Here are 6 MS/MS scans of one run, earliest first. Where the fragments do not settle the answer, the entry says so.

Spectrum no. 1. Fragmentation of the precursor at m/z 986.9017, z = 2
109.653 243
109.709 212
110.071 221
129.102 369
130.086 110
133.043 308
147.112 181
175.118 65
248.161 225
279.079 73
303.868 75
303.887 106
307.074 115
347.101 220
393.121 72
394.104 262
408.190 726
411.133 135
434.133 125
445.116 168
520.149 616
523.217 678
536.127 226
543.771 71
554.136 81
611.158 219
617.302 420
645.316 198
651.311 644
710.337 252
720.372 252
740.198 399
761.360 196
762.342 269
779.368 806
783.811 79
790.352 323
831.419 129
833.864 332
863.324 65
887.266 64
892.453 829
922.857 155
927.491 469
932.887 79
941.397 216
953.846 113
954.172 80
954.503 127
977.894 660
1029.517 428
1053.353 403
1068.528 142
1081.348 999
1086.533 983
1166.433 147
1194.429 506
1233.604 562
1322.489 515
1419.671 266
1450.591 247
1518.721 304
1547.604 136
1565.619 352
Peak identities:
ion	m/z
y1 +K	147.11
y2 +T	248.16
y3 +C[Carbamidomethyl]	408.19
y4 +D	523.22
y5 +K	651.31
y6 +Q	779.37
y7 +I	892.45
y8 +H	1029.52
y9 +G	1086.53
y9^2	543.77
y10 +F	1233.60
y10^2	617.30
y12 +GE	1419.67
y12^2	710.34
y13^2 +C[Carbamidomethyl]	790.35
y14^2 +S	833.86
b2 +C[Pyro-carbamidomethyl]Y	307.07
b3 +S	394.10
b4 +C[Carbamidomethyl]	554.14
b5 +G	611.16
b6 +E	740.20
b7 +F	887.27
b9 +GH	1081.35
b10 +I	1194.43
b11 +Q	1322.49
b12 +K	1450.59
b13 +D	1565.62
b14^2 +C[Carbamidomethyl]	863.32
y1-H2O	129.10
y1-NH3	130.09
y6-H2O	761.36
y6-NH3	762.34
y9-H2O	1068.53
b4-H2O	536.13
b13-H2O	1547.60
a2	279.08
a9	1053.35
a10	1166.43
p-H2O^2	977.89
internal-C[Carbamidomethyl]GE	347.10
internal-YSC[Carbamidomethyl]-H2O	393.12
internal-YSC[Carbamidomethyl]	411.13
internal-SC[Carbamidomethyl]GE	434.13
imm H	110.07
imm C(cam)	133.04
Peptide: C[Pyro-carbamidomethyl]YSC[Carbamidomethyl]GEFGHIQKDC[Carbamidomethyl]TK
P(correct): 75%

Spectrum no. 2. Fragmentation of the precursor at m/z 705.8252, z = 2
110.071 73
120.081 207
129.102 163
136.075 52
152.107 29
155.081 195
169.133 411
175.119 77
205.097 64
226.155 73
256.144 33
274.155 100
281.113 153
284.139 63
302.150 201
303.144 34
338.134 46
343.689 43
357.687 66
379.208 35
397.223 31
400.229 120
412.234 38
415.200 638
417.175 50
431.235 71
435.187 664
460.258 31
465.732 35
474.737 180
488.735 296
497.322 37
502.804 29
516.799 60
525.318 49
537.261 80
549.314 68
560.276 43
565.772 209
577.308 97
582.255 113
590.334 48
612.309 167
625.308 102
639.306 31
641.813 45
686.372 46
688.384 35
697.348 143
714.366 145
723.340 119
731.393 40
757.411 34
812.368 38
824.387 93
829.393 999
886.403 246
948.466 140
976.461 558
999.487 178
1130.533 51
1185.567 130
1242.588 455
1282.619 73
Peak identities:
ion	m/z
y2 +FD	281.11
y3 +G	338.13
y4 +P	435.19
y5 +F	582.26
b5	577.31
b6 +H	714.37
b6^2	357.69
b7 +D	829.39
b7^2	415.20
b8 +F	976.46
b8^2	488.74
b9^2 +P	537.26
b10 +G	1130.53
b10^2	565.77
b11^2 +F	639.31
y4-H2O	417.18
b2-NH3	303.14
b5-NH3	560.28
b7-NH3	812.37
a5	549.31
a6	686.37
a8	948.47
internal-PG	155.08
internal-GF	205.10
internal-FPG	302.15
imm H	110.07
imm F	120.08
imm Y	136.08
Peptide: YRGSIHDFPGFD
P(correct): 99%
Molecular formula: C65H87N17O19; Share of listed intensity explained: 60%; Backbone bonds with an ion: 7 of 11; Cleavage: one end was not made by the enzyme; Stretches of unproven order: Y1-I5

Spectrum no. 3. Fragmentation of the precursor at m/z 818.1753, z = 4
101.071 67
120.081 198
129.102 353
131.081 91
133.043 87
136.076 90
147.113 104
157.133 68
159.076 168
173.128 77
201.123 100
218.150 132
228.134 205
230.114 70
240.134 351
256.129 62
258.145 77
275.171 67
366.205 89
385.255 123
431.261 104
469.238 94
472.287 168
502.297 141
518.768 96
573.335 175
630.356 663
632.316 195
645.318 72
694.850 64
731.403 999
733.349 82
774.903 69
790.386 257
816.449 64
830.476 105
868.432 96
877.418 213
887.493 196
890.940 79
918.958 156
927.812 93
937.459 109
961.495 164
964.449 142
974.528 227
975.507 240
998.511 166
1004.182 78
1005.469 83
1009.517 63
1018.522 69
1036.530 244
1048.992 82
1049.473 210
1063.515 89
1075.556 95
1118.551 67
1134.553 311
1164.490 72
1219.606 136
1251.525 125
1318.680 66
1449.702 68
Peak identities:
ion	m/z
y1 +K	147.11
y2 +A	218.15
y4 +NV	431.26
y5 +A	502.30
y6 +A	573.34
y7 +G	630.36
y8 +T	731.40
y8^2	366.21
y9 +V	830.48
y10 +G	887.49
y11 +S	974.53
y12 +C[Carbamidomethyl]	1134.55
y15 +DTV	1449.70
y18^2 +GTK	868.43
y19^2 +T	918.96
y20^2 +L	975.51
y22^2 +TV	1075.56
y28^3	927.81
y29^3 +T	961.50
y30^3 +Q	1004.18
b2 +GT	159.08
b3 +V	258.15
b12	1219.61
b13 +V	1318.68
y1-H2O	129.10
y2-NH3	201.12
b3-H2O	240.13
b5-H2O	469.24
b20-NH3^2	1009.52
a2	131.08
internal-VQ	228.13
internal-QT	230.11
imm Q	101.07
imm C(cam)	133.04
Peptide: GTVQTSVDTTKTVLTGTKDTVC[Carbamidomethyl]SGVTGAANVAK with an M+2 precursor
P(correct): 99%
Molecular formula: C135H235N39O52S; Share of listed intensity explained: 64%; Backbone bonds with an ion: 21 of 32; Stretches of unproven order: G1-T2, S6-K11, G16-K18, D19-V21, N30-V31

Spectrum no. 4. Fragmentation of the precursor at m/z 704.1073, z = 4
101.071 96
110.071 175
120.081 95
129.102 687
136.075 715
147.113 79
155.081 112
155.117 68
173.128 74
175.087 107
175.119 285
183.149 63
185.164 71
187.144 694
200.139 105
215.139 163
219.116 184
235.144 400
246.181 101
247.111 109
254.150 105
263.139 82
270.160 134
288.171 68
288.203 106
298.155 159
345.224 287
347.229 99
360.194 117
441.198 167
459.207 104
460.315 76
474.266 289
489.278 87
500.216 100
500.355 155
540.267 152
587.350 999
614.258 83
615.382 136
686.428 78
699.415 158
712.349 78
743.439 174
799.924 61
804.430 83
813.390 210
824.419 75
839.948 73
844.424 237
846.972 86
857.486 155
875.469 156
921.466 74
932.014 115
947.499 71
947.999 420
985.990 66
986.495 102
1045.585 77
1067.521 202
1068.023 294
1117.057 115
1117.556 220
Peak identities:
ion	m/z
y1 +R	175.12
y2 +I	288.20
y3 +G	345.22
y4 +E	474.27
y5 +L	587.35
y7 +GV	743.44
y8 +N	857.49
y16^2	948.00
internal-PGV	254.15
imm Q	101.07
imm H	110.07
imm Y	136.08
Peptide: TPGVM[Oxidation]DHYLVMHQLRC[Carbamidomethyl]NGVLEGIR with an M+2 precursor
P(correct): 45%
Next best: TP[Oxidation]GVMDHYLVMHQLRC[Carbamidomethyl]NGVLEGIR with an M+2 precursor [30%]; TPGVMDHYLVM[Oxidation]HQLRC[Carbamidomethyl]NGVLEGIR with an M+2 precursor [10%]

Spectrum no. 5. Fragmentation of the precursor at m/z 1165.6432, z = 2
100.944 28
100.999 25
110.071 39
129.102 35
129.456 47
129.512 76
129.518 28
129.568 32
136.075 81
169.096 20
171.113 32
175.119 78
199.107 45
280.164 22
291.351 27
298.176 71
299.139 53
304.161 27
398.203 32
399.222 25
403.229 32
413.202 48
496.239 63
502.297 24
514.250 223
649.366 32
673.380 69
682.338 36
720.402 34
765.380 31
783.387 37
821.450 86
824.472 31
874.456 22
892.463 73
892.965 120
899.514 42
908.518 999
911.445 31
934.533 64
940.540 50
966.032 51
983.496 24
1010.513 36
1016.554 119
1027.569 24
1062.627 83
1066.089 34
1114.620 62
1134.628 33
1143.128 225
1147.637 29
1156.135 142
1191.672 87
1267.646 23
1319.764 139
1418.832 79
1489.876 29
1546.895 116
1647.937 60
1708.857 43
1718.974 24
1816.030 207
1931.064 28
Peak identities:
ion	m/z
y1 +R	175.12
y2 +E	304.16
y3 +V	403.23
y4 +V	502.30
y5 +F	649.37
y6 +A	720.40
y7 +T	821.45
y8 +I	934.53
y9 +K	1062.63
y10 +E	1191.67
y11 +K	1319.76
y12 +V	1418.83
y13 +A	1489.88
y14 +G	1546.90
y15 +T	1647.94
y15^2	824.47
y16 +A	1718.97
y17 +P	1816.03
y17^2	908.52
y18 +D	1931.06
y18^2	966.03
y19^2 +T	1016.55
y20^2 +V	1066.09
y21^2 +P	1114.62
b2 +TP	199.11
b3 +V	298.18
b4 +T	399.22
b5 +D	514.25
b7 +PA	682.34
b8 +T	783.39
b10 +GA	911.45
b11 +V	1010.51
b13 +KE	1267.65
y17-H2O^2	899.51
b3-H2O	280.16
b5-H2O	496.24
b8-H2O	765.38
a2	171.11
p-H2O^2	1156.14
internal-PA	169.10
internal-PATGA	398.20
internal-PVTD	413.20
Peptide: TPVTDPATGAVKEKITAFVVER with an M+1 precursor
P(correct): 99%
Molecular formula: C104H173N27O33; Share of listed intensity explained: 75%; Backbone bonds with an ion: 21 of 21; Stretches of unproven order: none

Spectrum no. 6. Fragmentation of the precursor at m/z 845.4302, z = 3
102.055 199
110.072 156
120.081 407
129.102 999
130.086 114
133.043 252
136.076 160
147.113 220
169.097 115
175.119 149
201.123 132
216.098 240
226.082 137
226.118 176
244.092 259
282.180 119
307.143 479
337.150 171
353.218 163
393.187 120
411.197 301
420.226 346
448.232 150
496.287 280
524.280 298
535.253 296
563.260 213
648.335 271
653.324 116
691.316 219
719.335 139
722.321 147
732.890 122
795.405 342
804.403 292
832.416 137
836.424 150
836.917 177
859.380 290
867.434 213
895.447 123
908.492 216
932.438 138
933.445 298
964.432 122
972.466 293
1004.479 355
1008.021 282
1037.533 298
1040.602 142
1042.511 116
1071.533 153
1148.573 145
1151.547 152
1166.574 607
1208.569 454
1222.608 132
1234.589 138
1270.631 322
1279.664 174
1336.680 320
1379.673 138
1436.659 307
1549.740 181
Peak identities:
ion	m/z
y1 +K	147.11
y2 +C[Carbamidomethyl]	307.14
y3 +L	420.23
y4 +D	535.25
y5 +L	648.34
y6 +F	795.41
y7 +L	908.49
y8 +E	1037.53
y9 +E	1166.57
y10 +I	1279.66
y11 +G	1336.68
y12^2 +K	732.89
y1-H2O	129.10
y1-NH3	130.09
y9-H2O	1148.57
imm E	102.06
imm H	110.07
imm F	120.08
imm C(cam)	133.04
imm Y	136.08
Peptide: HYHTSAKQNKGIEELFLDLC[Carbamidomethyl]K with an M+3 precursor
P(correct): 95%
Molecular formula: C112H175N31O34S; Share of listed intensity explained: 41%; Backbone bonds with an ion: 12 of 20; Stretches of unproven order: H1-N9

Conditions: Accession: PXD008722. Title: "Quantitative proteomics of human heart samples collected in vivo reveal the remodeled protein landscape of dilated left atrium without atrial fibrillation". The sample comes from Homo sapiens. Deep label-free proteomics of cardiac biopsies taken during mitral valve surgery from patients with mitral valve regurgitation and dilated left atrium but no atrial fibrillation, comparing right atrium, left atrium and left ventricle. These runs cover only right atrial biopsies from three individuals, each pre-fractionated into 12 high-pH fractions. Protein cleavage by trypsin. Peptides were fragmented with HCD and the spectra were recorded on Q Exactive.